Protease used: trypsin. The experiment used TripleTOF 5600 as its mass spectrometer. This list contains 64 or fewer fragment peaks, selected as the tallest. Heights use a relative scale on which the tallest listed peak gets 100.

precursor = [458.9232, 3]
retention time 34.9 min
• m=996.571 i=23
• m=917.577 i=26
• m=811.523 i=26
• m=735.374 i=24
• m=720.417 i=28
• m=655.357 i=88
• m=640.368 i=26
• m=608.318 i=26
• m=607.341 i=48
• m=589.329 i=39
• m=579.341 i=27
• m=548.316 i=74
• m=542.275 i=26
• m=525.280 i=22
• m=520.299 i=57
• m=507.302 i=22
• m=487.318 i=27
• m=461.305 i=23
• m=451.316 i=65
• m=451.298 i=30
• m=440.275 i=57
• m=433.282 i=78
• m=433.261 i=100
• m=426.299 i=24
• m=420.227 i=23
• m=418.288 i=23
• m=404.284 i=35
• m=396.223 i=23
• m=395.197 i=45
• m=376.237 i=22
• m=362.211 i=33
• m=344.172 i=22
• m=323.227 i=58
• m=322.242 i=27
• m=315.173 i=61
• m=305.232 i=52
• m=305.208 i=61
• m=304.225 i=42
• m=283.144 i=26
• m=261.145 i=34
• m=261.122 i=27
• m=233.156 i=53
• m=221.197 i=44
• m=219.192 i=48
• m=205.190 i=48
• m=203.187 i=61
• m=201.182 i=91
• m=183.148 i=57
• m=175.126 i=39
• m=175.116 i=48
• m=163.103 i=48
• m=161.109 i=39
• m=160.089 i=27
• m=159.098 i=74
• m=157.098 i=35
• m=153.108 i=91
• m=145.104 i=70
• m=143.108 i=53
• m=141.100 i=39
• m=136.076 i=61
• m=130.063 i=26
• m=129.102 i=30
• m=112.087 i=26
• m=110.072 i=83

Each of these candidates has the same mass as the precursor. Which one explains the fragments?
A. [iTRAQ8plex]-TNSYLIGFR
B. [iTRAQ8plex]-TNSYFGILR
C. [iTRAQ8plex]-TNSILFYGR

Option C, [iTRAQ8plex]-TNSILFYGR. The b and y ions that match come to 4 for A, 3 for B and 7 for C.

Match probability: 0.99
Fragment assignments: 175.116: y1 | 395.197: y3 | 542.275: y4 | 655.357: y5 | 520.299: b2 | 607.341: b3 | 720.417: b4 | 589.329: b3-H2O | 579.341: a3 | 112.087: imm(R-NH3) | 136.076: imm(Y)